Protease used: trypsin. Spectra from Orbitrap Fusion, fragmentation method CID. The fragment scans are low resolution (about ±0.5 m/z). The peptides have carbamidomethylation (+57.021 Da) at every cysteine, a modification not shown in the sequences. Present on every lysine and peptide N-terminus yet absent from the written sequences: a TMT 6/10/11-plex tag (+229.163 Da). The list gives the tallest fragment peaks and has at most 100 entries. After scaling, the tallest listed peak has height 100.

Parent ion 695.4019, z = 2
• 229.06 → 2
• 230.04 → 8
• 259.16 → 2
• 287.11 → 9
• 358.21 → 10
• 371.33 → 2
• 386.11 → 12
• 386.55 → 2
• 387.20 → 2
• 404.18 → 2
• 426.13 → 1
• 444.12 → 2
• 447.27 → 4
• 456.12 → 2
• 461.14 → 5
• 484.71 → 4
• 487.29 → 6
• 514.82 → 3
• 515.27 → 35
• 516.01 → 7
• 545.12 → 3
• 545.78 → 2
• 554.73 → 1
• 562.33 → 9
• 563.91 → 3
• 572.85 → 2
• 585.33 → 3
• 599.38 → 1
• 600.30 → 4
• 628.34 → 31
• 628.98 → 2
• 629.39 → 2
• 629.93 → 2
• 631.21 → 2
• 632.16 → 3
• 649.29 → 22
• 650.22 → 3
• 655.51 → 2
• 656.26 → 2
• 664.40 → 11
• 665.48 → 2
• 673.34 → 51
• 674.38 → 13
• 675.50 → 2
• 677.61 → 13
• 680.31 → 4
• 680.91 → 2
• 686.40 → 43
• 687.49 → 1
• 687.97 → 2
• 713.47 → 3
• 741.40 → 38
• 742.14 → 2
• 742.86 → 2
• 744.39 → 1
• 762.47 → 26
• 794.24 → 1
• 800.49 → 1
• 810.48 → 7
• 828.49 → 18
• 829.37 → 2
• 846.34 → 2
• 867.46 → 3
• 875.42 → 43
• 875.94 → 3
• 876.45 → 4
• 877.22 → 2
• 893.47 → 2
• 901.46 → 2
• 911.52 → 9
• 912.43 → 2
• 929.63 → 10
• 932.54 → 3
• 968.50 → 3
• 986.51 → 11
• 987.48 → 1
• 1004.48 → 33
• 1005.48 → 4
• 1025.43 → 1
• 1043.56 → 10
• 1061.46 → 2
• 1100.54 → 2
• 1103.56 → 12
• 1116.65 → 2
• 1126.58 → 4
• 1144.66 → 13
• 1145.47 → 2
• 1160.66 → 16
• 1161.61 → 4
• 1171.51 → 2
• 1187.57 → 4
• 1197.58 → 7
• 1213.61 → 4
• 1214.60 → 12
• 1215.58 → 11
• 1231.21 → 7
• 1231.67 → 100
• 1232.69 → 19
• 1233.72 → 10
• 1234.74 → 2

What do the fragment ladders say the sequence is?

The 2+ precursor ion, m/z 695.4019, has neutral mass 1388.789 Da.

Here is the y series, read from the C-terminus and starting from water plus a proton (19.018):
y 404.18: +385.16 = a gap of unknown composition
y 461.14: +56.96 = G
y 562.33: +101.19 = T
y 649.29: +86.96 = S
y 762.47: +113.18 = L/I
y 875.42: +112.95 = L/I
y 1004.48: +129.06 = E
y 1103.56: +99.08 = V
From the last y ion to the intact peptide (MH+): 286.24 = G with the terminal +229.16

b series | from N-terminus | start H+ (1.007):
b1 287.11: +286.10 = G with the terminal +229.16
b3 515.27: +228.16 = a gap that fits D + L/I, or E + V, or M + P, or N + N (order open)
b4 628.34: +113.07 = L/I
b5 741.40: +113.06 = L/I
b6 828.49: +87.09 = S
b7 929.63: +101.14 = T
b8 986.51: +56.88 = G
b9 1043.56: +57.05 = G
b10 1144.66: +101.10 = T
Interval from the last b ion to the full peptide (MH+ less H2O): 227.13 = a gap that fits A + R, or L/I + N, or Q + V (order open)

These singly charged ions give only part of the sequence: GVELLSTGGT(227.13 Da). Read L as L or I.

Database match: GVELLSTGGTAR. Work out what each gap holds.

The gap of 227.13 is AR, calculated 227.138.
Total: 1388.783 Da calculated, 1388.789 Da from the precursor.

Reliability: almost certain, 99%
Marked peaks: b1+ at 287.11 | a2+ at 358.21 | b2+ or y4-H2O+ at 386.11 | y4+ at 404.18 | y5+ at 461.14 | a3+ at 487.29 | b3+ at 515.27 | y6+ at 562.33 | a4+ at 600.30 | b4+ at 628.34 | y7-NH3+ at 632.16 | y7+ at 649.29 | y7+ 13C at 650.22 | precursor-H2O++ at 686.40 | a5+ at 713.47 | b5+ at 741.40 | y8+ at 762.47 | b6-H2O+ at 810.48 | b6+ at 828.49 | b6+ 13C at 829.37 | y9+ at 875.42 | b7-H2O+ at 911.52 | b7-H2O+ 13C at 912.43 | b7+ at 929.63 | b8-H2O+ at 968.50 | b8+ at 986.51 | y10+ at 1004.48 | y10+ 13C at 1005.48 | b9+ at 1043.56 | y11+ at 1103.56 | a10+ at 1116.65 | b10-H2O+ at 1126.58 | b10+ at 1144.66 | b10+ 13C at 1145.47 | b11-H2O+ at 1197.58